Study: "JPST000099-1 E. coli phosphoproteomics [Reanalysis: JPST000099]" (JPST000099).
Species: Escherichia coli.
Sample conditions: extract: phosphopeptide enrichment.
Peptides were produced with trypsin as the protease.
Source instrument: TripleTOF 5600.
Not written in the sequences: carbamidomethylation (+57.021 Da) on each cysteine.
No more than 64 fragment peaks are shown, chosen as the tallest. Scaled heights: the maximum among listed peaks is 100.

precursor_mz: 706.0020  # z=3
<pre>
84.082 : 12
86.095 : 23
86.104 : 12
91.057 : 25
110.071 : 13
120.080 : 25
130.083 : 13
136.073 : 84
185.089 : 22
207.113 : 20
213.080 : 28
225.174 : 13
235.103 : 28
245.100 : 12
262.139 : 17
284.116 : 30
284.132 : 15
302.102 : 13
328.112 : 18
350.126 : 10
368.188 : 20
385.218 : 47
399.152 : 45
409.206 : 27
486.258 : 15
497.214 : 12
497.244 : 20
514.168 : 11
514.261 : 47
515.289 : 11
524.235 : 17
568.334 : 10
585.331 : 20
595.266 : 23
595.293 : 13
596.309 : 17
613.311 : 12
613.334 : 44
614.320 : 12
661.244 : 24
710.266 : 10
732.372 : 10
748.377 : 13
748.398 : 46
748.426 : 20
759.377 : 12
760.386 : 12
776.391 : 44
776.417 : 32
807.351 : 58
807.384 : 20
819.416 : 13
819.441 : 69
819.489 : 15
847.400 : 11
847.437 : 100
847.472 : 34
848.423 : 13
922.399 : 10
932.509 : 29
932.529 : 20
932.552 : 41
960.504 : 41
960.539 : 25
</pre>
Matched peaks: b7+ at 847.437, y7+ at 807.351, b4+ at 514.261, b3+ at 385.218, a6+ at 748.398, internal ADPD at 399.152, b5+ at 613.334, b6+ at 776.391, b8+ at 960.504, y3+ at 409.206, F immonium at 120.080, internal PDADFD at 661.244, L/I immonium at 86.095, y5+ at 595.266, a5+ at 585.331, b3-NH3+ at 368.188, b4-NH3+ at 497.244, internal DPD at 328.112, y2+ at 262.139, y4+ at 524.235, b5-NH3+ at 596.309, K-NH3 immonium at 84.082, y9++ at 497.214, b6-NH3+ at 759.377
Best match: RLDEVYALYADPDADFDK
ID confidence: near certain, 99%
Next best: nothing close
Precursor mass error: +2.1 ppm
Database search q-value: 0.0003
Source protein: Energy-dependent translational throttle protein EttA (ettA, P0A9W4)